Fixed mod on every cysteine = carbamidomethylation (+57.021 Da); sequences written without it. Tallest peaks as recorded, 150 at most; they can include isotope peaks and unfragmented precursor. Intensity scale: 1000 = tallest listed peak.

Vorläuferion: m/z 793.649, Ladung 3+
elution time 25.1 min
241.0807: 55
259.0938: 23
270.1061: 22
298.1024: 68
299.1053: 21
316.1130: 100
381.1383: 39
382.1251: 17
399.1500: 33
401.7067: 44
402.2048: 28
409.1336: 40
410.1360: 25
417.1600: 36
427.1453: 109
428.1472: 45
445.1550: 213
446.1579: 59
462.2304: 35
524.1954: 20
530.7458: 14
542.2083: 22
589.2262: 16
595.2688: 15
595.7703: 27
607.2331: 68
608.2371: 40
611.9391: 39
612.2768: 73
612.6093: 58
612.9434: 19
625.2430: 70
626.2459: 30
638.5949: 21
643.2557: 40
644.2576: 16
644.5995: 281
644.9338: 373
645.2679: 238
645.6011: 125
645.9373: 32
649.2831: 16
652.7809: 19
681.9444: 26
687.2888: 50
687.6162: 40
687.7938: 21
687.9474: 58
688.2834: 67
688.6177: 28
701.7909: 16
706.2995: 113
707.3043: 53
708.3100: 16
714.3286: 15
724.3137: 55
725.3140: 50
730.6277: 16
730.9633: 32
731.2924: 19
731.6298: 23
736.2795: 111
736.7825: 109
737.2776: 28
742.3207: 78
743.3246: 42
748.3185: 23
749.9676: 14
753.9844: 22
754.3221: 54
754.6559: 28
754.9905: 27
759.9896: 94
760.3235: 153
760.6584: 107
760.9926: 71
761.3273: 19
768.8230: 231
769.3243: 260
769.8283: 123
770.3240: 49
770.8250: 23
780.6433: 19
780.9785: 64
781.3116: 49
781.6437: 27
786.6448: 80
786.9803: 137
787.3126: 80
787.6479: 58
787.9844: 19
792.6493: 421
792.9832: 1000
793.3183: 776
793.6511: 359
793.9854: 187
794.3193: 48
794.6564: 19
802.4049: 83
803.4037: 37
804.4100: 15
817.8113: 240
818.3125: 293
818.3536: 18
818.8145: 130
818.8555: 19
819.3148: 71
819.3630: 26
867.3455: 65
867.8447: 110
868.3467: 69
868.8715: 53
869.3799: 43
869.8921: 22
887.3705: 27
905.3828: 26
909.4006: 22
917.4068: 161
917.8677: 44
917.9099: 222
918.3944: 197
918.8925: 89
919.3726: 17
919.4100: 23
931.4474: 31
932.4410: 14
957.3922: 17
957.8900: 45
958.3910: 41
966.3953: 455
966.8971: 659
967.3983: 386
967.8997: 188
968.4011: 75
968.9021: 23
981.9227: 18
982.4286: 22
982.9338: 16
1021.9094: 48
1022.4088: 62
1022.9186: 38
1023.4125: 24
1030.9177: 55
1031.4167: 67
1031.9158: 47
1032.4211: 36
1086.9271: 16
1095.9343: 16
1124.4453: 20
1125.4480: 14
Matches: no reliable match
Neutral mass: 2377.925 Da

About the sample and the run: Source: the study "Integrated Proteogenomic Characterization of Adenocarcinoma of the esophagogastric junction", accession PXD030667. The sample material stems from Homo sapiens. Proteins were proteolysed with trypsin. Acquired on autoflex.